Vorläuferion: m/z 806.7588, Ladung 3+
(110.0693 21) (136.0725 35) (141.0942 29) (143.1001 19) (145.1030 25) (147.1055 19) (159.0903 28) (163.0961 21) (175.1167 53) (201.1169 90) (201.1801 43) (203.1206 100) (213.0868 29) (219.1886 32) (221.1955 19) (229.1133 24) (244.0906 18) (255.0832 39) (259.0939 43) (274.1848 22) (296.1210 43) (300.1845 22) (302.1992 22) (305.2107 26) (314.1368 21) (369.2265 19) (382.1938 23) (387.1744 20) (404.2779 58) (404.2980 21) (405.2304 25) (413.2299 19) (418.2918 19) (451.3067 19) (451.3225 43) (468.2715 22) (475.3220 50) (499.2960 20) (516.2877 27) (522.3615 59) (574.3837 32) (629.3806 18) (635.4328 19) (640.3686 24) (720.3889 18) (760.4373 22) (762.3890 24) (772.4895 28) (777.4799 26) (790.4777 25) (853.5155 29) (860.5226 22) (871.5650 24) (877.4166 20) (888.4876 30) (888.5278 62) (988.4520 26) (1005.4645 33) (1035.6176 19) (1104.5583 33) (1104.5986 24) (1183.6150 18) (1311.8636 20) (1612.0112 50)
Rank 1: [iTRAQ8plex]-VAVEGQPESIVQEIETMVR, probability 0.90
Mods: an iTRAQ 8-plex tag on the N-terminus; Elemental formula: C97[13C]7H176N27[15N]O35S; Calculated monoisotopic mass: 2417.2779 Da; Bonds covered: 9 of 18; Protein: Dynamin-related protein 1E (Ahy_A06g029976, A0A445CUQ5); Taxon: Arachis hypogaea; Observed mass: 2417.255 Da
Matched peaks: 175.1167 y1 +R | 274.1848 y2 +V | 405.2304 y3 +M | 203.1206 y3^2 | 1104.5583 y9 | 404.2779 b1 +[iTRAQ8plex]-V | 475.3220 b2 +A | 574.3837 b3 +V | 760.4373 b5 +EG | 888.4876 b6 +Q | 988.4520 y8-NH3 | 1183.6150 b9-H2O | 305.2107 intact tag

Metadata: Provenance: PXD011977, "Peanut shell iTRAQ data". The biological source of the sample is Arachis hypogaea. Experimental condition: run type: fraction series; material: shell; extract: high-pH reversed-phase peptide fraction; itraq channels: mixed treatment conditions. Protein digestion was performed with trypsin. The instrument was TripleTOF 5600.